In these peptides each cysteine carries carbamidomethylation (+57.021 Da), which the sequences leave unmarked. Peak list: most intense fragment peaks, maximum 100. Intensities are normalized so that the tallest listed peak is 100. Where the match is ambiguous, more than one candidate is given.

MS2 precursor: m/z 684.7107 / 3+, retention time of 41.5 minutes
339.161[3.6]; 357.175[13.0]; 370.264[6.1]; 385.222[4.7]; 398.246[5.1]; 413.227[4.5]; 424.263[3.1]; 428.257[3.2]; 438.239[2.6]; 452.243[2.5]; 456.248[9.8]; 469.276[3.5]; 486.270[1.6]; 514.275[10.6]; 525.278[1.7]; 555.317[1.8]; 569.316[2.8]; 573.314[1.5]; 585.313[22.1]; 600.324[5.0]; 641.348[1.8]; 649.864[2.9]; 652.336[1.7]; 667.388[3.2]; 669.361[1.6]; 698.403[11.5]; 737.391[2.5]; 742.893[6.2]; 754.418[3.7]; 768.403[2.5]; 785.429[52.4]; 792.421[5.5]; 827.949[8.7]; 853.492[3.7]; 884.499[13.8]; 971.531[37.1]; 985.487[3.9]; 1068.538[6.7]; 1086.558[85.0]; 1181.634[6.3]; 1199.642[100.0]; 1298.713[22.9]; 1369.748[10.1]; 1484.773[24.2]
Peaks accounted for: b4 398.246, y3 413.227, b5 469.276, y9²⁺ 486.270, y4 514.275, y5 585.313, y11²⁺ 600.324, y12-NH3²⁺ 641.348, y12²⁺ 649.864, y6 698.403, b8-NH3 737.391, y14²⁺ 742.893, b8 754.418, y7-NH3 768.403, y7 785.429, y15²⁺ 792.421, y16²⁺ 827.949, b9 853.492, y8 884.499, y9 971.531, y10-H2O 1068.538, y10 1086.558, y11-H2O 1181.634, y11 1199.642, y12 1298.713, y13 1369.748, y14 1484.773
Matches:
- LANVAVDAVIDSVSIATTHR (confidence 99%)
Modified residues: none
Theoretical neutral mass: 2051.1011 Da
Backbone bonds with an ion: 14 of 19

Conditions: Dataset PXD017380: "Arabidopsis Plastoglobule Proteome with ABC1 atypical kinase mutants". The sample analysed here came from Arabidopsis thaliana. Conditions of this sample: strain: Col-0; time: 2.5 weeks growth; medium: soil, 16 hour photoperiod. Proteolysis was carried out with trypsin. Spectra from Q Exactive.